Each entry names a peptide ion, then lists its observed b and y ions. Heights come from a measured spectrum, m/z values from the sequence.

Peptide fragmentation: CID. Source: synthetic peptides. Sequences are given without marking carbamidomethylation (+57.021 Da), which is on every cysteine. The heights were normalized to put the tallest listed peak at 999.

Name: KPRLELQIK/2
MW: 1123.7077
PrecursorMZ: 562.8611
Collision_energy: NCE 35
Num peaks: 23
226.155 30 b2
248.174 6 b4^2+
251.173 18 y4^2+
260.197 216 y2
312.695 8 b5^2+
369.237 45 b6^2+
372.237 26 y6^2+
382.256 44 b3
388.255 42 y3
433.266 441 b7^2+
450.287 70 y7^2+
489.808 999 b8^2+
495.340 52 b4
498.814 563 y8^2+
501.340 314 y4
624.383 388 b5
630.382 19 y5
737.467 234 b6
743.466 86 y6
865.525 731 b7
899.567 58 y7
978.609 625 b8
996.620 186 y8

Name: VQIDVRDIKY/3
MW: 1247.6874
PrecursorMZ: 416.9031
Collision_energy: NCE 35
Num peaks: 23
182.081 54 y1
212.134 6 y3^2+
228.134 176 b2
310.176 6 y2
341.218 16 b3
347.698 3 y5^2+
356.211 3 b6^2+
397.232 999 y6^2+
423.260 47 y3
454.745 48 y7^2+
456.245 198 b4
470.267 1 b8^2+
511.287 477 y8^2+
534.314 16 b9^2+
538.287 2 y4
555.314 1 b5
575.317 89 y9^2+
694.388 1 y5
711.415 2 b6
793.457 1 y6
826.442 1 b7
908.484 1 y7
939.526 3 b8

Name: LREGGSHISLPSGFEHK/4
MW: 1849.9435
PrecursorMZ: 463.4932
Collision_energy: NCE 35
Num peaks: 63
138.410 11 y3^3+
142.589 13 y2^2+
147.113 81 y1
187.432 55 y4^3+
200.121 18 b3^2+
206.440 5 y5^3+
207.111 110 y3^2+
235.450 78 y6^3+
246.461 22 b7^3+
257.143 29 b5^2+
270.192 39 b2
280.645 76 y4^2+
284.156 93 b8^3+
284.172 93 y2
305.496 68 y8^3+
309.156 205 y5^2+
313.167 20 b9^3+
334.507 31 y9^3+
352.672 47 y6^2+
369.188 684 b7^2+
372.201 101 y10^3+
383.212 80 b11^3+
399.235 214 b3
401.198 460 y7^2+
412.223 157 b12^3+
413.214 189 y3
417.888 155 y11^3+
425.730 566 b8^2+
431.230 164 b13^3+
446.898 245 y12^3+
456.257 130 b4
457.740 256 y8^2+
469.246 364 b9^2+
480.253 36 b14^3+
484.913 53 y14^3+
501.256 222 y9^2+
513.278 169 b5
523.267 120 b15^3+
525.788 999 b10^2+
557.798 253 y10^2+
560.283 319 y4
568.953 549 b16^3+
574.315 232 b11^2+
600.310 299 b6
617.304 625 y5
617.831 625 b12^2+
626.328 65 y11^2+
646.341 425 b13^2+
698.354 57 y13^2+
704.336 296 y6
719.875 23 b14^2+
726.865 46 y14^2+
737.369 134 b7
784.397 108 b15^2+
791.386 1 y15^2+
801.389 112 y7
850.453 21 b8
869.437 4 y16^2+
914.473 4 y8
937.485 9 b9
1001.505 1 y9
1050.569 40 b10
1114.589 2 y10

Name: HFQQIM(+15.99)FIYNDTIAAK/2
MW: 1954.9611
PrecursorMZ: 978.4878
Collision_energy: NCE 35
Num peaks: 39
285.135 121 b2
289.187 92 y3
402.271 155 y4
413.193 102 b3
448.230 30 y8^2+
503.319 210 y5
531.266 6 b8^2+
541.252 243 b4
578.306 19 y10^2+
618.346 116 y6
651.824 64 y11^2+
654.336 417 b5
708.366 77 y12^2+
732.389 990 y7
772.395 191 y13^2+
777.856 179 b12^2+
801.371 347 b6
834.398 90 b13^2+
836.424 470 y14^2+
869.917 626 b14^2+
895.452 967 y8
905.435 369 b15^2+
909.958 215 y15^2+
948.440 999 b7
1008.536 264 y9
1061.524 737 b8
1155.604 500 y10
1224.587 201 b9
1302.640 807 y11
1338.630 92 b10
1415.724 424 y12
1453.657 292 b11
1543.782 309 y13
1554.705 113 b12
1667.789 105 b13
1671.841 216 y14
1738.826 129 b14
1809.863 110 b15
1818.909 38 y15

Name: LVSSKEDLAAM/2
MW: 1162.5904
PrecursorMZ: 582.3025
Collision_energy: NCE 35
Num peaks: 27
213.160 207 b2
221.095 198 y2
258.163 3 b5^2+
292.133 53 y3
300.192 40 b3
380.198 6 b7^2+
387.224 15 b4
389.194 15 y7^2+
405.217 30 y4
432.710 7 y8^2+
436.740 17 b8^2+
472.258 115 b9^2+
476.226 63 y9^2+
507.777 367 b10^2+
515.319 56 b5
520.244 38 y5
525.760 72 y10^2+
644.361 37 b6
649.286 36 y6
759.388 52 b7
777.381 30 y7
864.413 71 y8
872.472 166 b8
943.509 548 b9
951.445 999 y9
1014.547 350 b10
1050.514 15 y10

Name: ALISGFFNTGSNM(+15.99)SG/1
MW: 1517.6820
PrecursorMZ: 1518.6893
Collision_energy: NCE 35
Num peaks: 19
511.182 15 y5
568.203 53 y6
589.334 52 b6
669.251 306 y7
736.403 156 b7
783.294 513 y8
850.446 276 b8
930.362 388 y9
951.493 541 b9
1008.515 86 b10
1077.431 303 y10
1095.547 182 b11
1134.452 312 y11
1209.590 371 b12
1221.484 999 y12
1334.568 470 y13
1356.625 633 b13
1443.657 491 b14
1447.652 48 y14

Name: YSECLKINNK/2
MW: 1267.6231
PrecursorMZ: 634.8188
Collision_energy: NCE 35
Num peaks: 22
251.103 138 b2
261.156 159 y2
375.199 450 y3
380.145 55 b3
391.181 12 b6^2+
445.250 251 y7^2+
488.283 786 y4
504.745 24 b8^2+
509.771 810 y8^2+
540.176 156 b4
553.287 999 y9^2+
561.766 72 b9^2+
616.378 952 y5
653.260 183 b5
729.462 451 y6
781.355 178 b6
889.492 642 y7
894.439 605 b7
1008.482 344 b8
1018.535 355 y8
1105.567 158 y9
1122.525 387 b9

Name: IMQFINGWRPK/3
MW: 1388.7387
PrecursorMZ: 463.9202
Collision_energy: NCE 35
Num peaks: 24
147.113 1 y1
244.166 18 y2
245.132 67 b2
293.677 2 y4^2+
322.187 6 y5^2+
373.190 22 b3
379.209 18 y6^2+
400.267 13 y3
435.751 29 y7^2+
509.285 150 y8^2+
520.259 10 b4
573.314 999 y9^2+
573.797 597 b9^2+
586.346 5 y4
622.324 4 b10^2+
633.343 3 b5
638.835 380 y10^2+
643.367 13 y5
747.386 1 b6
757.410 11 y6
804.407 1 b7
870.494 4 y7
990.487 1 b8
1017.563 2 y8

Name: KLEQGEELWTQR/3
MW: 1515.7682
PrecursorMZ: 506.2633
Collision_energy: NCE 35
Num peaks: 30
152.092 1 y2^2+
175.119 37 y1
186.118 4 b3^2+
202.616 31 y3^2+
242.186 18 b2
250.147 6 b4^2+
278.658 34 b5^2+
295.656 362 y4^2+
303.178 196 y2
343.179 144 b6^2+
352.198 130 y5^2+
371.229 95 b3
404.225 960 y3
407.701 241 b7^2+
416.719 67 y6^2+
464.243 559 b8^2+
481.241 36 y7^2+
499.287 76 b4
556.309 45 b5
557.282 980 b9^2+
590.305 999 y4
607.806 293 b10^2+
638.302 16 y10^2+
671.836 53 b11^2+
685.352 657 b6
703.389 66 y5
814.394 494 b7
832.431 19 y6
927.478 291 b8
1113.557 15 b9

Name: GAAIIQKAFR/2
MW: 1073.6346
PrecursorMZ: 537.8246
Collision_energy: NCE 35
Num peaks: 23
175.119 39 y1
200.103 210 b3
313.187 299 b4
322.187 152 y2
325.193 2 y5^2+
377.235 1 b8^2+
381.735 160 y6^2+
393.224 349 y3
426.271 149 b5
438.277 343 y7^2+
450.769 8 b9^2+
473.795 464 y8^2+
509.314 74 y9^2+
521.319 341 y4
554.330 50 b6
649.378 712 y5
682.425 39 b7
753.462 90 b8
762.462 999 y6
875.546 120 y7
900.530 65 b9
946.583 41 y8
1017.620 3 y9

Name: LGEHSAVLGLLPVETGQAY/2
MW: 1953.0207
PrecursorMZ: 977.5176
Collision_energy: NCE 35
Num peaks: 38
300.155 3 b3
381.177 8 y3
437.214 9 b4
438.198 8 y4
489.274 5 b10^2+
524.246 6 b5
539.246 49 y5
594.343 10 b12^2+
595.283 30 b6
668.289 55 y6
694.352 117 b7
708.398 16 b14^2+
767.357 31 y7
787.433 21 b16^2+
807.436 165 b8
827.944 10 y16^2+
851.462 97 b17^2+
864.410 885 y8
864.457 885 b9
886.981 218 b18^2+
892.465 32 y17^2+
920.976 37 y18^2+
977.494 1 y9
977.541 1 b10
1090.578 999 y10
1090.625 999 b11
1147.599 100 y11
1187.678 9 b12
1260.683 88 y12
1286.747 127 b13
1359.752 21 y13
1415.789 85 b14
1430.789 4 y14
1516.837 35 b15
1517.821 25 y15
1573.858 10 b16
1654.880 1 y16
1701.917 2 b17

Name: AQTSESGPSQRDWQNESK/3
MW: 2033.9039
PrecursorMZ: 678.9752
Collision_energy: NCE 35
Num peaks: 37
200.103 23 b2
234.145 7 y2
239.119 4 y4^2+
301.151 23 b3
303.148 2 y5^2+
363.187 2 y3
388.183 3 b4
477.230 6 y4
517.225 14 b5
531.752 8 y8^2+
565.265 6 b11^2+
604.257 11 b6
605.289 9 y5
622.779 9 b12^2+
639.297 13 y10^2+
661.279 122 b7
687.823 46 y11^2+
715.818 1 b13^2+
716.334 108 y12^2+
758.332 1 b8
759.850 175 y13^2+
779.848 3 b14^2+
791.368 13 y6
824.372 81 y14^2+
836.869 2 b15^2+
845.364 1 b9
867.888 404 y15^2+
901.390 19 b16^2+
906.395 5 y7
918.411 999 y16^2+
944.906 5 b17^2+
973.422 1 b10
982.441 1 y17^2+
1062.496 1 y8
1129.523 1 b11
1190.555 1 y9
1374.640 1 y11

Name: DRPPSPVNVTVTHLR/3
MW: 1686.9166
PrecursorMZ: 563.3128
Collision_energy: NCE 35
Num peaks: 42
175.119 15 y1
185.098 4 b3^2+
213.135 48 y3^2+
263.658 54 y4^2+
272.135 71 b2
277.140 9 b5^2+
288.203 69 y2
313.193 67 y5^2+
325.666 159 b6^2+
363.716 170 y6^2+
369.188 15 b3
375.201 149 b7^2+
413.251 92 y7^2+
425.262 171 y3
432.222 377 b8^2+
466.241 26 b4
470.272 211 y8^2+
481.756 554 b9^2+
526.310 692 y4
532.280 324 b10^2+
553.273 251 b5
568.333 3 y10^2+
581.814 66 b11^2+
611.849 12 y11^2+
625.378 538 y5
632.338 94 b12^2+
650.326 5 b6
660.375 4 y12^2+
700.868 78 b13^2+
708.902 495 y13^2+
726.426 999 y6
749.394 327 b7
757.410 110 b14^2+
825.494 173 y7
863.437 308 b8
939.537 244 y8
962.505 128 b9
1038.605 20 y9
1063.553 40 b10
1135.658 2 y10
1162.621 12 b11
1263.669 6 b12

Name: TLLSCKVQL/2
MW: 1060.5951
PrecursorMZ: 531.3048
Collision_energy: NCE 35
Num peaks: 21
215.139 583 b2
244.166 14 y4^2+
260.160 136 y2
324.181 5 y5^2+
328.223 248 b3
352.194 2 b6^2+
359.229 60 y3
401.728 66 b7^2+
415.255 213 b4
424.239 766 y7^2+
465.758 917 b8^2+
480.781 34 y8^2+
487.324 117 y4
575.286 50 b5
647.354 246 y5
703.381 47 b6
734.387 790 y6
802.449 430 b7
847.471 999 y7
930.508 150 b8
960.555 1 y8